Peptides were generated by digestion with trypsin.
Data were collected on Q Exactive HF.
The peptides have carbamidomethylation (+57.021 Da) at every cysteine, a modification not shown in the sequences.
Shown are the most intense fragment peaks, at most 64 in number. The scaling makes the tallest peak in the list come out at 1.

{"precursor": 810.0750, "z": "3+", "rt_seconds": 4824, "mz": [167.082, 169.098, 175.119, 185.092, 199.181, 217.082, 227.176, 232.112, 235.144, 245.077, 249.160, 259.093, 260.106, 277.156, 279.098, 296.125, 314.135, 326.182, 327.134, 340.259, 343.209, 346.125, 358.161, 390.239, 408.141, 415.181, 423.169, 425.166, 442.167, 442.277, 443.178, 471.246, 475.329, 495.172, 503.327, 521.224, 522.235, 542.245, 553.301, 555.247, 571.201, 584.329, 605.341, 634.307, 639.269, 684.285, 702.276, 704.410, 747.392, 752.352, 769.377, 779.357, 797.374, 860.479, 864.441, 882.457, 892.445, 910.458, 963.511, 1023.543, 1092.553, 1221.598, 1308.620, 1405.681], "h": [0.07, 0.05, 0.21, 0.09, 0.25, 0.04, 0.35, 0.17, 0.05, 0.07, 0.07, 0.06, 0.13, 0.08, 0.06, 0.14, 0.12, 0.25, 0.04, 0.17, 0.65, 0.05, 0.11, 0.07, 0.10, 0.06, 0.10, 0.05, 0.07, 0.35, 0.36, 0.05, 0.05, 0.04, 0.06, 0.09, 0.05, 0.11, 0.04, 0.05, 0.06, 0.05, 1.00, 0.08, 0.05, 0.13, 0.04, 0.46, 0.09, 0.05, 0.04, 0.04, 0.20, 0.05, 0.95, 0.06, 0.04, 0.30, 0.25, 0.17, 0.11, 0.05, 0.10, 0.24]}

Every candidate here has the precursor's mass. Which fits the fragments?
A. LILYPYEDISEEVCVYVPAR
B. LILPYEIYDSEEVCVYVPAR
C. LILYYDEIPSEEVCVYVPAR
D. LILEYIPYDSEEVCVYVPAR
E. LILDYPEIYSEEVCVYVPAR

Best fit: C
b and y ions matched in the spectrum: 13 for A, 12 for B, 16 for C, 12 for D and 12 for E.

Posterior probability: 99%
Fragment annotation: 175.119 is y1, 343.209 is y3, 442.277 is y4, 605.341 is y5, 704.410 is y6, 864.441 is y7, 963.511 is y8, 1092.553 is y9, 1221.598 is y10, 1308.620 is y11, 1405.681 is y12, 227.176 is b2, 340.259 is b3, 503.327 is b4, 910.458 is b7, 1023.543 is b8, 326.182 is y3-NH3, 892.445 is b7-H2O, 199.181 is a2, 475.329 is a4, 882.457 is a7, 167.082 is internal PS-H2O, 169.098 is internal PA, 185.092 is internal PS, 217.082 is internal SE, 232.112 is internal VC-CO, 245.077 is internal DE, 249.160 is internal LY-CO, 259.093 is internal EE, 260.106 is internal VC, 277.156 is internal LY, 279.098 is internal YD, 296.125 is internal PSE-H2O, 314.135 is internal PSE, 327.134 is internal YY, 346.125 is internal SEE, 358.161 is internal DEI, 390.239 is internal ILY, 408.141 is internal YDE, 423.169 is internal CVY, 443.178 is internal PSEE, 521.224 is internal YDEI, 522.235 is internal VCVY, 542.245 is internal PSEEV, 553.301 is internal ILYY, 555.247 is internal LYYD, 571.201 is internal YYDE, 702.276 is internal PSEEVC